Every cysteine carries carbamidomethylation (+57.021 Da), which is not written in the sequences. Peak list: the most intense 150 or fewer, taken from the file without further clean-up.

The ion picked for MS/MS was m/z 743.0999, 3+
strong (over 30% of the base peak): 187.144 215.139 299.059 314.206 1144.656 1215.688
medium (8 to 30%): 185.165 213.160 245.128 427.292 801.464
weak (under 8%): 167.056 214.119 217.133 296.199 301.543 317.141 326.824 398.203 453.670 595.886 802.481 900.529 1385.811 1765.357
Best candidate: TLVLVASGTGLAPFVGYALHLK
Conf.: 90%
Modifications: none | Formula: C106H171N25O27 | Theoretical neutral mass: 2226.2776 Da | Precursor mass error: +0.1 ppm | Bonds covered: 8 of 21 | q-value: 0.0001 | Precursor neutral mass: 2226.278 Da
Annotation: int(LV-CO) (185.17) | a2 (187.14) | int(LV) (213.16) | b2 (215.14) | int(PF-CO) (217.13) | int(PF) (245.13) | b3-H2O (296.20) | b3 (314.21) | b4 (427.29) | y7 (801.46) | y8 (900.53) | y10 (1144.66) | y11 (1215.69) | y13 (1385.81)

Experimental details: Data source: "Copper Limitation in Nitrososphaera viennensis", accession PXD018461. The sample derives from Nitrososphaera viennensis EN76. Sample details: strain: EN76; material: cells; treatment: copper limitation (TETA chelator); time: 13 days; extract: TRIzol protein extract. Enzyme used for proteolysis: trypsin. Tandem mass spectra were obtained on Q Exactive Plus. These are deconvoluted peaks, so an ion of higher charge, the precursor included, can appear at its 1+ m/z.